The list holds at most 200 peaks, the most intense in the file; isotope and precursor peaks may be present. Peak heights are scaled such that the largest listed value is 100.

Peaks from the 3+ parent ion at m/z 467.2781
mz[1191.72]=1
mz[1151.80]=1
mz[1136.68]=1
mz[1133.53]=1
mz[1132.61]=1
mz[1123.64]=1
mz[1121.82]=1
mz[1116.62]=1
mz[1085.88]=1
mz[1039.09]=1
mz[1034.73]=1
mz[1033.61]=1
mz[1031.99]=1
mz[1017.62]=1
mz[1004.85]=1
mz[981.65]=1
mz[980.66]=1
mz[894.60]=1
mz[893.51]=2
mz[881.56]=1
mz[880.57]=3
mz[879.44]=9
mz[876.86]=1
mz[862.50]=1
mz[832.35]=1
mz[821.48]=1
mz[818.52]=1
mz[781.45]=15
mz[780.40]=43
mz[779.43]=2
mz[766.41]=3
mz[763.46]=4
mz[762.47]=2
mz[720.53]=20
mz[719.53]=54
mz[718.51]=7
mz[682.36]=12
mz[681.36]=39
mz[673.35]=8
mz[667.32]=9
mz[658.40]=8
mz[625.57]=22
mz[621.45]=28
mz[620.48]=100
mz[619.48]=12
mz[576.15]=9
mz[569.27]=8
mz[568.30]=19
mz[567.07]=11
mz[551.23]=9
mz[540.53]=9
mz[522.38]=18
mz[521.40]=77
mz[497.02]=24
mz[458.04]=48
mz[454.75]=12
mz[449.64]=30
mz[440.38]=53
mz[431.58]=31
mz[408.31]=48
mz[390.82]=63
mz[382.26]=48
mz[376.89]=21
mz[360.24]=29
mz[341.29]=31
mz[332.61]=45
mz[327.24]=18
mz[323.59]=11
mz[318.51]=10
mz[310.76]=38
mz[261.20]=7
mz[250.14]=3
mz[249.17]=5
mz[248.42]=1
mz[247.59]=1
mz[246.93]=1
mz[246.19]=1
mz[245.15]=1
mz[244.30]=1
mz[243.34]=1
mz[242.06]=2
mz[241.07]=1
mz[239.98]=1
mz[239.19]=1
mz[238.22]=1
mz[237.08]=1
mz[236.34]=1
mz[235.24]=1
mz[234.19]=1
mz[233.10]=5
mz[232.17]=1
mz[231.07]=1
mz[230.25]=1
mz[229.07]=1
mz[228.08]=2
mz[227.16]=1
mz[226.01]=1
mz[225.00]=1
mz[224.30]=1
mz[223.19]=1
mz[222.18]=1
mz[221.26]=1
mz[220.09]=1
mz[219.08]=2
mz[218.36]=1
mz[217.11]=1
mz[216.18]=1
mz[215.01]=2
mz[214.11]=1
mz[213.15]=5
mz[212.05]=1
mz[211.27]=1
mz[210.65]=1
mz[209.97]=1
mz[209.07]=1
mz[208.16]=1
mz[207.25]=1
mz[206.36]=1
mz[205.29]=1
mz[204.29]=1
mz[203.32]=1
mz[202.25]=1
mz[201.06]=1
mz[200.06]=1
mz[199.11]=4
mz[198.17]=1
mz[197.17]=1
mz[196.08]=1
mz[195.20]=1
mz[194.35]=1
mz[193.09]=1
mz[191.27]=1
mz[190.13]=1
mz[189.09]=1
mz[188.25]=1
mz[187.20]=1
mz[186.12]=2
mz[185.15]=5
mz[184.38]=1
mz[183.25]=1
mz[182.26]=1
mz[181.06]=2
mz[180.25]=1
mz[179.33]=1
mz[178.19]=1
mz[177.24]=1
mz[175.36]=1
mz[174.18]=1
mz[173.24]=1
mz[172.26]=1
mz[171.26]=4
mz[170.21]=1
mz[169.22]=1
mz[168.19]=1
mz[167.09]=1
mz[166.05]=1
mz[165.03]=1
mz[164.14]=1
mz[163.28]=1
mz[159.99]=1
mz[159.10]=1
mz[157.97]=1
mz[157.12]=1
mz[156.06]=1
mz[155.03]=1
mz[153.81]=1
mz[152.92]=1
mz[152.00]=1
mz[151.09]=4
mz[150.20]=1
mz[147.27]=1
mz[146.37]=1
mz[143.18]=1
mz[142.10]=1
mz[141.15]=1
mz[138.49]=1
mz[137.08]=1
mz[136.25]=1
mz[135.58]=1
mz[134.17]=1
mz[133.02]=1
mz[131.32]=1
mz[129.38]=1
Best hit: LSHANSAVVLSAVK(+4.03)
Confidence in the match: firm, 99%
Also possible: none in contention
Mods: a SILAC label on K14
Molecular formula: C61H102[2H]4N18O19
Error: -0.6 ppm
Share of listed intensity explained: 63%
Bond coverage: 7 of 13
Measured neutral mass: 1398.812 Da
Order not shown by the fragments: L1-A7
Ions assigned:
- 151.09: y1
- 261.20: y5²⁺
- 310.76: y6²⁺
- 341.29: b7²⁺
- 360.24: y7²⁺
- 390.82: b8²⁺
- 408.31: y4
- 440.38: b9²⁺
- 497.02: b10²⁺
- 521.40: y5
- 522.38: y5 13C
- 540.53: b11²⁺
- 567.07: b12-H2O²⁺
- 576.15: b12²⁺
- 620.48: y6
- 621.45: y6 13C
- 625.57: b13²⁺
- 681.36: b7
- 682.36: b7 13C
- 719.53: y7
- 720.53: y7 13C
- 763.46: b8-NH3
- 780.40: b8
- 781.45: b8 13C
- 879.44: b9
- 880.57: b9 13C

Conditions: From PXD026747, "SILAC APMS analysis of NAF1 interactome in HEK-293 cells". Taxonomy: Homo sapiens. Recorded for this sample: strain: Flp-In T-REx 293; material: cells; time: 3 h induction. Proteins were cut into peptides with trypsin. Spectra were acquired on LTQ Orbitrap Elite. Fragments were measured at unit resolution, so match them within 0.5 m/z.